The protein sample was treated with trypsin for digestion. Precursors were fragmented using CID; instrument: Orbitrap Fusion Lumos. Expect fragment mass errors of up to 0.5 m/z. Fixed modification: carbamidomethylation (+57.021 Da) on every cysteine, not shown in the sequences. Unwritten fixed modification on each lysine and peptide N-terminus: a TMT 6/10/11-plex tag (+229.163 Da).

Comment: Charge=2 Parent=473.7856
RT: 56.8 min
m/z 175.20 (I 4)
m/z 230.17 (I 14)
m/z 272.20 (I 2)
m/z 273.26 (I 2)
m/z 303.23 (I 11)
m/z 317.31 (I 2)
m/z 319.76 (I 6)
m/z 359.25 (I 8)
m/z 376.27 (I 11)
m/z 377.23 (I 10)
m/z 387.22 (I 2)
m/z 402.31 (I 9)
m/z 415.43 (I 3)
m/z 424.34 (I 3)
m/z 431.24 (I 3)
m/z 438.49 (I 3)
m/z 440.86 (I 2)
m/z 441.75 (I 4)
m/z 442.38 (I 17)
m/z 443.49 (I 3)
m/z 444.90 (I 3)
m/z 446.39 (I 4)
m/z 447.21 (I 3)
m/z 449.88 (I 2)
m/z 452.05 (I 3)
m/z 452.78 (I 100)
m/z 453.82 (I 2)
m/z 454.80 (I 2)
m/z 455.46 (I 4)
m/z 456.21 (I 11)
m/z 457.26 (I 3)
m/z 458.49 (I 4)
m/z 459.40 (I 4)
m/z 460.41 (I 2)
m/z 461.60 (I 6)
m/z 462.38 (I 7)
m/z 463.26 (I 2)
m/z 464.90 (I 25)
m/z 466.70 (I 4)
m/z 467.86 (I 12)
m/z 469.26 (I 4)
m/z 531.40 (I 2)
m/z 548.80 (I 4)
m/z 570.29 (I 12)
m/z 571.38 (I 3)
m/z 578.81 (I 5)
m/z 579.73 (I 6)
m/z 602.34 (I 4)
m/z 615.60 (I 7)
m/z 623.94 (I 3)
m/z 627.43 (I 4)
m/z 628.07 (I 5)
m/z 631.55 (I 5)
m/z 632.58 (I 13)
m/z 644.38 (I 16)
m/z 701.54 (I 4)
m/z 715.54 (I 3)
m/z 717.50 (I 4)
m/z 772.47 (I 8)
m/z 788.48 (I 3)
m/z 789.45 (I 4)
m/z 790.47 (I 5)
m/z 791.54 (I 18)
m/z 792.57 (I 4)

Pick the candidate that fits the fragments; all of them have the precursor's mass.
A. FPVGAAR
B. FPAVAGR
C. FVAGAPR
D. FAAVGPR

B.

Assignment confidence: probable
What each peak is: 175.20 is y1 | 303.23 is y3 | 402.31 is y4 | 570.29 is y6 | 377.23 is b1 | 644.38 is b4 | 715.54 is b5 | 772.47 is b6 | 446.39 is a2 | 456.21 is b2-H2O or y5-NH3 | 464.90 is parent-H2O(2+) | 571.38 is y6 isotope